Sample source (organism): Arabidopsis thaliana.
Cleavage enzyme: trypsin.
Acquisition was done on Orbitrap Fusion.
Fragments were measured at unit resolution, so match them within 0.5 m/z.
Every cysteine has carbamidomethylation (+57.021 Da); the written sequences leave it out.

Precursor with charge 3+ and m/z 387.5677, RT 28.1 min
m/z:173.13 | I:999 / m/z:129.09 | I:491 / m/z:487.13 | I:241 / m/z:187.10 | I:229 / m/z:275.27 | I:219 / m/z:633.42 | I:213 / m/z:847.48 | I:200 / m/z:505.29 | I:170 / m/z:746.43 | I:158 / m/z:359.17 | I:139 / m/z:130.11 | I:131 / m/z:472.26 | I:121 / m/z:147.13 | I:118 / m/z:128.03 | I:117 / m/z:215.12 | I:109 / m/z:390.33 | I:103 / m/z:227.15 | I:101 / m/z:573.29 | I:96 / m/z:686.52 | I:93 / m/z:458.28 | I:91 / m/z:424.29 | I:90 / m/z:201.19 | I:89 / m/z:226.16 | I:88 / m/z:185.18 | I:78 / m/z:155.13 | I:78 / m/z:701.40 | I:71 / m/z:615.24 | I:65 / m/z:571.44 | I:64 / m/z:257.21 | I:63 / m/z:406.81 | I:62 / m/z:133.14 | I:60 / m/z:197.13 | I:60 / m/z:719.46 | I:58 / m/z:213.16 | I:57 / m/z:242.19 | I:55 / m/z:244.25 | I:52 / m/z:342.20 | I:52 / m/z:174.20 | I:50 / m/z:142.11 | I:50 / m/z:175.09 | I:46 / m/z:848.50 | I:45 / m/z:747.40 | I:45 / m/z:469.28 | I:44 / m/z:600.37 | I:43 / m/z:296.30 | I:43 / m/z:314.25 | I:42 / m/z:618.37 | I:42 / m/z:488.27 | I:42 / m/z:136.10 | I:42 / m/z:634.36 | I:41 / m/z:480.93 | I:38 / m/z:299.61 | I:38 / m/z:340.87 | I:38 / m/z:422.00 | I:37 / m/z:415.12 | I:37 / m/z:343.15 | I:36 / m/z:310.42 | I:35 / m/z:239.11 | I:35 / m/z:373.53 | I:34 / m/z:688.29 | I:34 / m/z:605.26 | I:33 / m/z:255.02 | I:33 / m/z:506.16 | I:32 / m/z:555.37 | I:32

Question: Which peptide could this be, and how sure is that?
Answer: TVLTLKDDKK
Estimated confidence: 0.99

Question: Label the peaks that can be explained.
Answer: 129.09 (y1-H2O); 147.13 (y1); 173.13 (a2); 201.19 (b2); 257.21 (y2-H2O); 275.27 (y2); 314.25 (b3); 390.33 (y3); 424.29 (y7++); 480.93 (y8++); 505.29 (y4); 506.16 (y4 13C); 633.42 (y5); 634.36 (y5 13C); 746.43 (y6); 747.40 (y6 13C); 847.48 (y7); 848.50 (y7 13C)

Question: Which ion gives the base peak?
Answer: The peak at m/z 173.13 belongs to a2, i.e. the first 2 residues (TV), charge 1+, minus CO.